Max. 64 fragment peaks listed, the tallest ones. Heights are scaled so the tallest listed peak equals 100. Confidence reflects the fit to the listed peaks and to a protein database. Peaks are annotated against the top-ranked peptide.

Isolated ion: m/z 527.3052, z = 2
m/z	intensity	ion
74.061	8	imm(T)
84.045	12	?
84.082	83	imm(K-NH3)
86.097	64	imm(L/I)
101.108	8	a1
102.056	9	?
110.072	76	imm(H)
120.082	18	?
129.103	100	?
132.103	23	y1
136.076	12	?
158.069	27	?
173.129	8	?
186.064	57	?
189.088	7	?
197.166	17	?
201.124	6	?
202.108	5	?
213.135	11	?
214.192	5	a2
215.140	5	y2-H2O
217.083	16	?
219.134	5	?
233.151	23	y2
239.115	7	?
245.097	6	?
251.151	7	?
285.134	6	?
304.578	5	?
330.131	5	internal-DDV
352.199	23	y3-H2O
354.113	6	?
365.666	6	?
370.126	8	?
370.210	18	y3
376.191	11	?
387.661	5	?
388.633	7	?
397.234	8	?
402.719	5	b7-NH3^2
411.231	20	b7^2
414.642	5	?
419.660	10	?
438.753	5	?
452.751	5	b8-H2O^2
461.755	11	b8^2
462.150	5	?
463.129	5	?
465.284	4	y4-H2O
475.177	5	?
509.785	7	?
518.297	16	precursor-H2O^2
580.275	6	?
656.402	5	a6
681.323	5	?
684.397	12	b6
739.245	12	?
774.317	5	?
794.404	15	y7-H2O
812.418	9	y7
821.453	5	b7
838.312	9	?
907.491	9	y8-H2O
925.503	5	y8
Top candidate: KIDDVLHTL
Match probability: 70%
Also possible: KLEDVVHTL [30%]
Different peptides fit this precursor.
Neutral mass: 1052.596 Da

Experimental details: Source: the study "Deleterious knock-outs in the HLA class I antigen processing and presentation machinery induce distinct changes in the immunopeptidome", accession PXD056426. Origin (species): Homo sapiens. The sample: strain: HAP1; material: cultured cells; extract: HLA class I immunopeptides (W6/32 immunoprecipitation). The experiment did not involve protease digestion of the sample. Setup: Q Exactive HF, HCD.